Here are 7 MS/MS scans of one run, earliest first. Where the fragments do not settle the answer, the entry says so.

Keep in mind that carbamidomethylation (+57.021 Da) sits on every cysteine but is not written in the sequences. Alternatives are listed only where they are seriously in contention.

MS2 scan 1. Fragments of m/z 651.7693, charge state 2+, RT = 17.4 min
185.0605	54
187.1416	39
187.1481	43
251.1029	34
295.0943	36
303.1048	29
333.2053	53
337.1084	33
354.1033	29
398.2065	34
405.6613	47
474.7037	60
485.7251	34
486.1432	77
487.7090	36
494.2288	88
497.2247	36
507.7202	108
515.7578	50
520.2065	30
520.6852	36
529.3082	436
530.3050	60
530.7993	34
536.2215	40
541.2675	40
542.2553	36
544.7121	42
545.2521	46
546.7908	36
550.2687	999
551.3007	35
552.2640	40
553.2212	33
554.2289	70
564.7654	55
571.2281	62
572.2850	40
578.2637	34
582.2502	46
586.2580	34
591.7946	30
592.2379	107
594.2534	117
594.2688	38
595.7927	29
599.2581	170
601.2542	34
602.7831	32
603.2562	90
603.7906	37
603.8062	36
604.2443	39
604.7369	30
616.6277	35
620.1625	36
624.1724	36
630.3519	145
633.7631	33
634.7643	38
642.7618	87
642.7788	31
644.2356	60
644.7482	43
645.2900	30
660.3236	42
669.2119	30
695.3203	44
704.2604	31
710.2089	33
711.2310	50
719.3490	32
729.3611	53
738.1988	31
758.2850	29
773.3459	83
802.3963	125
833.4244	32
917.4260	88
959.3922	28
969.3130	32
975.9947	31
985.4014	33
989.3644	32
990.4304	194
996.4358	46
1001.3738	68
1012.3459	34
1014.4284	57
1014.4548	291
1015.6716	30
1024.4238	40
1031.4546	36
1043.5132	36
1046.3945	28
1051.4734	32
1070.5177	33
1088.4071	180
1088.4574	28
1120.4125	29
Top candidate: TLSNES[Phospho]EESVK
How sure: moderate, 75%
Runners-up: TLSNESEES[Phospho]VK [very low, 15%]
Too few site-determining ions to place the modification firmly.
Labelled peaks (best match): 333.2053 -> y3 +SVK, 758.2850 -> y6 +S[Phospho]EE, 1001.3738 -> y8 +NE, 1088.4071 -> y9 +S, 544.7121 -> y9++, 601.2542 -> y10++ +L, 545.2521 -> b5, 660.3236 -> y6-H3PO4, 990.4304 -> y9-H3PO4, 552.2640 -> y10-H3PO4++, 592.2379 -> y10-H2O++, 398.2065 -> b4-H2O, 959.3922 -> b9-H3PO4, 187.1416 -> a2, 602.7831 -> precursor-H3PO4++, 642.7788 -> precursor-H2O++

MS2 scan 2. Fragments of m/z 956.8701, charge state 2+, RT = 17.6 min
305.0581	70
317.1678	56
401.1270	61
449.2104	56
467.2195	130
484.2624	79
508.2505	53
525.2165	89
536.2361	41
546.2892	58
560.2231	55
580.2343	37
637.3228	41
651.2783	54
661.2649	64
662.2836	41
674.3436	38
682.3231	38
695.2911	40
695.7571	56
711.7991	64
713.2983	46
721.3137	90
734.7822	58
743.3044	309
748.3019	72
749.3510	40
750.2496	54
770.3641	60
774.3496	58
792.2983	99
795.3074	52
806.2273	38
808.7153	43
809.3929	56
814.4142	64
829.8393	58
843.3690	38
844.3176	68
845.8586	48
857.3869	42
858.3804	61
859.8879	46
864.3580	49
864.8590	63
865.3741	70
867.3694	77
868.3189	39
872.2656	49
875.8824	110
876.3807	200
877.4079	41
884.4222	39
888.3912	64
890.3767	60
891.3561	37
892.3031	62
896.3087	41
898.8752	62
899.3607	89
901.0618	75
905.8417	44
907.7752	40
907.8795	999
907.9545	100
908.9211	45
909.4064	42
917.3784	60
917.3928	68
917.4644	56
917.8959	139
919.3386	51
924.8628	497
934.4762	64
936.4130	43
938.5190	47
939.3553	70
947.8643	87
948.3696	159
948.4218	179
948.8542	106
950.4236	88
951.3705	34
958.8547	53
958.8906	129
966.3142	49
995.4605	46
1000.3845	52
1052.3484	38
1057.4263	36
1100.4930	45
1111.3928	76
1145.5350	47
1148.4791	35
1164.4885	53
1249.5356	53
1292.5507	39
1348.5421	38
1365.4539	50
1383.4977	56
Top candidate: DLTHS[Phospho]DSESSLHM[Oxidation]SDR
How sure: very high, 98%
Labelled peaks: 661.2649 -> y5, 774.3496 -> y6 +L, 948.4218 -> y8 +SS, 1164.4885 -> y10 +SE, 792.2983 -> y13++ +HS[Phospho]D, 899.3607 -> y15++ +LT, 467.2195 -> b4, 1052.3484 -> b9, 843.3690 -> y7-H2O, 884.4222 -> y8-CH4SO, 1100.4930 -> y10-CH4SO, 1348.5421 -> y12-H3PO4, 743.3044 -> y13-H3PO4++, 449.2104 -> b4-H2O, 536.2361 -> b5-H3PO4, 651.2783 -> b6-H3PO4, 907.8795 -> precursor-H3PO4++, 924.8628 -> precursor-CH4SO++, 947.8643 -> precursor-H2O++, 948.3696 -> precursor-NH3++

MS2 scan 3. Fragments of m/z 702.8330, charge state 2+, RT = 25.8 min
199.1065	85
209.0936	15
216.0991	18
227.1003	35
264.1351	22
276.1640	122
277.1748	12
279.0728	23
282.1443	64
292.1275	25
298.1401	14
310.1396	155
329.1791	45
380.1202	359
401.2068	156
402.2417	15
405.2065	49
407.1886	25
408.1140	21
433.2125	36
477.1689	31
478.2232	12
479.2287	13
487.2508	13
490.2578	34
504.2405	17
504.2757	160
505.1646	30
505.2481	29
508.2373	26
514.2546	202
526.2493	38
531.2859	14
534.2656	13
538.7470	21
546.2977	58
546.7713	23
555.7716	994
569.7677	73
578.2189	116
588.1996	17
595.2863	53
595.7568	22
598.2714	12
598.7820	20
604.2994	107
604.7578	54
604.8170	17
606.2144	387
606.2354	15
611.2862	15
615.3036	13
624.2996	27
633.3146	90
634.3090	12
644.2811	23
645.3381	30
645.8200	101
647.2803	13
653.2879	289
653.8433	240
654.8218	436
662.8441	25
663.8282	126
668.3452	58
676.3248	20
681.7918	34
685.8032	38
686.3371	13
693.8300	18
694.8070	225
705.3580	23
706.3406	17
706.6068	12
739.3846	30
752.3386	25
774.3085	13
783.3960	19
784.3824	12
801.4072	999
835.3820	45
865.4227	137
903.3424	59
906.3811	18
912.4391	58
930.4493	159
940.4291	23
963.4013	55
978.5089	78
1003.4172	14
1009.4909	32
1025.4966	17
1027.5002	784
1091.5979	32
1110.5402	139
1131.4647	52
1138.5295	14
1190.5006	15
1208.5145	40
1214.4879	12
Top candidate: SQLLGS[Phospho]AHEVQR
How sure: high, 90%
Labelled peaks: 402.2417 -> y3 +VQR, 531.2859 -> y4 +E, 668.3452 -> y5 +H, 739.3846 -> y6 +A, 906.3811 -> y7 +S[Phospho], 963.4013 -> y8 +G, 538.7470 -> y9++ +L, 595.2863 -> y10++ +L, 216.0991 -> b2 +SQ, 329.1791 -> b3 +L, 1003.4172 -> b9, 514.2546 -> y4-NH3, 865.4227 -> y8-H3PO4, 433.2125 -> y8-H3PO4++, 978.5089 -> y9-H3PO4, 1091.5979 -> y10-H3PO4, 546.2977 -> y10-H3PO4++, 653.8433 -> precursor-H3PO4++, 693.8300 -> precursor-H2O++

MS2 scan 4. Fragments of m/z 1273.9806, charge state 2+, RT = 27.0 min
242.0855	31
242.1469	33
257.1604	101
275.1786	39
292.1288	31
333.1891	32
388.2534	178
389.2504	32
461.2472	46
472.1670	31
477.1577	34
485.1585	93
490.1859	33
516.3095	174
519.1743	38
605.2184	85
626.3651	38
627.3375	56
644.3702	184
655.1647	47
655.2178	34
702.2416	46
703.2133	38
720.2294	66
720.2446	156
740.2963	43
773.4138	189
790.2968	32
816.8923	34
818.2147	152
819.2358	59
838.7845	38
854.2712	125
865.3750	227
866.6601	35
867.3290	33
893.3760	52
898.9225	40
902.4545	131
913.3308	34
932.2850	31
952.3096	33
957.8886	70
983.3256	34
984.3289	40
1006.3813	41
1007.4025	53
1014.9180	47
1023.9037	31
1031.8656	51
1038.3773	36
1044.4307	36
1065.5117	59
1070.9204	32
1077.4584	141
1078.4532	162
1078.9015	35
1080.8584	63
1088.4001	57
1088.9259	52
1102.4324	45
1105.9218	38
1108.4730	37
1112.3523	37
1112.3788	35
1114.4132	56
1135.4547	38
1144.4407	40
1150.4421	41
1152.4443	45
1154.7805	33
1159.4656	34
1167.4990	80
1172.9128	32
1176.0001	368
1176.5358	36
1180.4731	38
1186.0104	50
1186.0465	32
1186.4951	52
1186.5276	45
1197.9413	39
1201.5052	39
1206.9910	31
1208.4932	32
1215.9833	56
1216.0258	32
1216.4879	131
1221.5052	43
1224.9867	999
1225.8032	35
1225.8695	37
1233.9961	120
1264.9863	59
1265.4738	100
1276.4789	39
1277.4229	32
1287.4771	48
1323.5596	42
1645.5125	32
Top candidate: YQEDS[Phospho]DPERS[Phospho]DYEEQQLQK
How sure: very high, 98%
Labelled peaks: 388.2534 -> y3 +LQK, 516.3095 -> y4 +Q, 644.3702 -> y5 +Q, 773.4138 -> y6 +E, 902.4545 -> y7 +E, 1065.5117 -> y8 +Y, 865.3750 -> y13++, 1006.3813 -> y15++ +S[Phospho]D, 292.1288 -> b2 +YQ, 818.2147 -> b6, 1645.5125 -> b12, 952.3096 -> b14++ +EE, 257.1604 -> y2-H2O, 627.3375 -> y5-NH3, 1014.9180 -> y16-H3PO4++, 519.1743 -> b4-NH3, 605.2184 -> b5-H3PO4, 720.2446 -> b6-H3PO4, 1102.4324 -> b9-H3PO4, 838.7845 -> b13-H3PO4++, 1224.9867 -> precursor-H3PO4++, 1264.9863 -> precursor-H2O++, 1265.4738 -> precursor-NH3++, 242.1469 -> internal QL

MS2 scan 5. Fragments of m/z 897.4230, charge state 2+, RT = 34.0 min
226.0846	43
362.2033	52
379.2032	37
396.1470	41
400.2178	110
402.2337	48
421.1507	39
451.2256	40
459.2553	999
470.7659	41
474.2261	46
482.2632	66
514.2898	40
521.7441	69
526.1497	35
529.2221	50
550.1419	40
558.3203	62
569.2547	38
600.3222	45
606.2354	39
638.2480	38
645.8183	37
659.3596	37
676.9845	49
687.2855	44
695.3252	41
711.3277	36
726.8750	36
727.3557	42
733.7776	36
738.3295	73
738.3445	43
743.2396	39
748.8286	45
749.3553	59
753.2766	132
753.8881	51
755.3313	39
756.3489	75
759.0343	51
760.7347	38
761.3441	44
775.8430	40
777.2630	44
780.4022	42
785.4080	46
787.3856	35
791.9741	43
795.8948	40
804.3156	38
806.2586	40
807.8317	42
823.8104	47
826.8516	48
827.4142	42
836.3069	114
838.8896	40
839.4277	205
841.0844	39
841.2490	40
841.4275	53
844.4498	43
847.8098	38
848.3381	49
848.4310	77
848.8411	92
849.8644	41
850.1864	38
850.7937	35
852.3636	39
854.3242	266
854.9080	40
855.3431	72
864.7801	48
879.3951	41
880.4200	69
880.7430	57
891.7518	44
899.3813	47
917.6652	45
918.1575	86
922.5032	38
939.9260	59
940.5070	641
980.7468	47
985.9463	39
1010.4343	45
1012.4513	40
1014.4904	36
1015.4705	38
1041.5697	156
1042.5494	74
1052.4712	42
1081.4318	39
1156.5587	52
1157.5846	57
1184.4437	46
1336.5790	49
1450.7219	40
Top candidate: NLATS[Phospho]ADTPPSTVPGTGK
How sure: high, 85%
Runners-up: other [very low, 15%]
Labelled peaks: 362.2033 -> y4, 459.2553 -> y5 +P, 558.3203 -> y6 +V, 659.3596 -> y7 +T, 940.5070 -> y10 +PPS, 470.7659 -> y10++, 1041.5697 -> y11 +T, 400.2178 -> b4, 638.2480 -> b6 +S[Phospho]A, 753.2766 -> b7 +D, 854.3242 -> b8 +T, 922.5032 -> y10-H2O, 756.3489 -> b8-H3PO4, 836.3069 -> b8-H2O, 848.4310 -> precursor-H3PO4++, 482.2632 -> internal PPSTV

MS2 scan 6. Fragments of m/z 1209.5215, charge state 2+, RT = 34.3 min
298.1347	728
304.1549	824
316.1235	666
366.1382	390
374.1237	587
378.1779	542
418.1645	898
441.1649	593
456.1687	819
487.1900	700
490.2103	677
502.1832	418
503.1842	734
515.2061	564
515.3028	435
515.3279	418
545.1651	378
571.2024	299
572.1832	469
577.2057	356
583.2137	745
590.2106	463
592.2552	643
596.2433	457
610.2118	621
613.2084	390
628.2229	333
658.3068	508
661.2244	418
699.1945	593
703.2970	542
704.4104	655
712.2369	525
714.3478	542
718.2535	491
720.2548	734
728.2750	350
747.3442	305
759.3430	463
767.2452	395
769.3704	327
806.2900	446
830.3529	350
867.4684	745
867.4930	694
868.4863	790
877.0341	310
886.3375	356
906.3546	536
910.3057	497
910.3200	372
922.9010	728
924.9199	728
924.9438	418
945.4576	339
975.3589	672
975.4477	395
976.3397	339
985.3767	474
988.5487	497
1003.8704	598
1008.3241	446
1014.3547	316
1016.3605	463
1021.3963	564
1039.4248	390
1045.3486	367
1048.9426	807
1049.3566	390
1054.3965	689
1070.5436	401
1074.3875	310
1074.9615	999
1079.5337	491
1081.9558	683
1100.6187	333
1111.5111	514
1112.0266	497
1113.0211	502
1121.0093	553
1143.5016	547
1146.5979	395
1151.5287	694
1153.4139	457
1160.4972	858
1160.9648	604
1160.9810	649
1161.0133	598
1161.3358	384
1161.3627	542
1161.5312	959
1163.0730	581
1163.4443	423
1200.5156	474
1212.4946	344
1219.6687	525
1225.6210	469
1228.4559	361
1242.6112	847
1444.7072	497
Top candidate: DEEQSEADAGS[Phospho]GPPTPGPTTLGPK
How sure: low, 50%
Runners-up: DEEQSEADAGSGPPT[Phospho]PGPTTLGPK [very low, 30%]; other [very low, 20%]
Too few site-determining ions to place the modification firmly.
Labelled peaks (best match): 515.3279 -> y5, 867.4930 -> y9, 1219.6687 -> y13, 374.1237 -> b3 +DEE, 502.1832 -> b4 +Q, 718.2535 -> b6 +SE, 975.3589 -> b9 +ADA, 1143.5016 -> y23-NH3++, 571.2024 -> b5-H2O, 572.1832 -> b5-NH3, 1014.3547 -> b10-H2O, 1200.5156 -> precursor-H2O++

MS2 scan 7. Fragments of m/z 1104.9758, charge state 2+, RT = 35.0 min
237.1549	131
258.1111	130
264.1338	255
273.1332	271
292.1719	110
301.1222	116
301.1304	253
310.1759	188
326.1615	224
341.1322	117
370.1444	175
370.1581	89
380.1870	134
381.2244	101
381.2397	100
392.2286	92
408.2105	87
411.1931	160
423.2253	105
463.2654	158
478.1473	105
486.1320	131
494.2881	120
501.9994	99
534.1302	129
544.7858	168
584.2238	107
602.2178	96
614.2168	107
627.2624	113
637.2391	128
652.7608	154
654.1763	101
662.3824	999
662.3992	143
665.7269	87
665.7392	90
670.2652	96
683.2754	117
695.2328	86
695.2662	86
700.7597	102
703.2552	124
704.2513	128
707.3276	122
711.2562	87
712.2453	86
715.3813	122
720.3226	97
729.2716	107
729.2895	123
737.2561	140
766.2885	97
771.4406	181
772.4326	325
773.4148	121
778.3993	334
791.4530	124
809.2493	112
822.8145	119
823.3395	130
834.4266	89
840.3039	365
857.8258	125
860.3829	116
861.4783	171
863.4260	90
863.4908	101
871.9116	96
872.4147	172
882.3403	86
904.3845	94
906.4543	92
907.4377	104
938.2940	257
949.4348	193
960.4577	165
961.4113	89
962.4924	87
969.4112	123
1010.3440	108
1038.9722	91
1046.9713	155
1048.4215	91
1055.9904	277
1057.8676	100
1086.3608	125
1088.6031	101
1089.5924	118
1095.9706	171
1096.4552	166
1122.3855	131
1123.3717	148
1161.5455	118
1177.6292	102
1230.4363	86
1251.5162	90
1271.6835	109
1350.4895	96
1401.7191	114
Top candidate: HYS[Phospho]PEDEPSPEAQPIAAYK
How sure: very high, 98%
Labelled peaks: 310.1759 -> y2 +YK, 662.3824 -> y6, 861.4783 -> y8 +AQ, 1271.6835 -> y12, 301.1304 -> b2 +HY, 809.2493 -> b6, 938.2940 -> b7 +E, 1122.3855 -> b9 +PS, 822.8145 -> b14++, 773.4148 -> y7-NH3, 370.1444 -> b3-H3PO4, 840.3039 -> b7-H3PO4, 665.7392 -> b11-H2O++, 273.1332 -> a2, 1055.9904 -> precursor-H3PO4++, 1095.9706 -> precursor-H2O++, 1096.4552 -> precursor-NH3++

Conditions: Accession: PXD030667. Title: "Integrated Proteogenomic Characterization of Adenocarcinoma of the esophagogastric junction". The biological material was derived from Homo sapiens. For digestion, trypsin was used. Which instrument? autoflex.